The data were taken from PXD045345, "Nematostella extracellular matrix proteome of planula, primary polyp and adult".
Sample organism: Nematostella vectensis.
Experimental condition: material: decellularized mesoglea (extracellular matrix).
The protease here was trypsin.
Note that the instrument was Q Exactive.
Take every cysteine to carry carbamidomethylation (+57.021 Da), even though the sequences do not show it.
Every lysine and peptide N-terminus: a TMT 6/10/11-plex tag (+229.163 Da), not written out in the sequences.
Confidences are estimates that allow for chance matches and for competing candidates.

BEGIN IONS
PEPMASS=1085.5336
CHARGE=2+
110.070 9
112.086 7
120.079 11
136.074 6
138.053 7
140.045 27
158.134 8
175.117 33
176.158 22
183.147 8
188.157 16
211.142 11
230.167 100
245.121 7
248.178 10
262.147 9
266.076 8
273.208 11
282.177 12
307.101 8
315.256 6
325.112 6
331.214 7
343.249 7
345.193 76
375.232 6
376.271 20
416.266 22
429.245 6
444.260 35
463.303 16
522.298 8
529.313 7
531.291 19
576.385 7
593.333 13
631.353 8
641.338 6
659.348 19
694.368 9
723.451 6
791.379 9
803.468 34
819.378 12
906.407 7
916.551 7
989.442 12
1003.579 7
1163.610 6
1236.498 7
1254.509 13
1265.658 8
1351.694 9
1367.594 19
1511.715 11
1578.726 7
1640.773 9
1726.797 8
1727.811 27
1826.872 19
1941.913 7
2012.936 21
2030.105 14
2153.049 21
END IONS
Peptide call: DVSQCSTCSLPIAFLSR
Conf.: 0.90
Elemental formula: C89[13C]4H153N24[15N]O30S2
Precursor mass error: -10.8 ppm
Intensity explained: 62%
Backbone bonds with an ion: 15 of 16
Protein: phosphatidylinositol-3,5-bisphosphate 3-phosphatase (NEMVEDRAFT_v1g235730, A7SNP0)
Organism: Nematostella vectensis
Order taken from the database: P11-I12
Fragment annotation:
- 175.117: y1
- 262.147: y2
- 375.232: y3
- 522.298: y4
- 593.333: y5
- 803.468: y7
- 916.551: y8
- 1003.579: y9
- 1163.610: y10
- 1351.694: y12
- 1511.715: y13
- 1726.797: y15
- 345.193: b1
- 444.260: b2
- 531.291: b3
- 659.348: b4
- 819.378: b5
- 906.407: b6
- 1254.509: b9
- 1367.594: b10
- 245.121: y2-NH3
- 641.338: b4-H2O
- 989.442: b7-H2O
- 1236.498: b9-H2O
- 416.266: a2
- 631.353: a4
- 791.379: a5
- 183.147: internal LP-CO
- 211.142: internal LP
- 282.177: internal PIA
- 429.245: internal PIAF
- 112.086: immonium R-NH3
- 120.079: immonium F
- 230.167: intact tag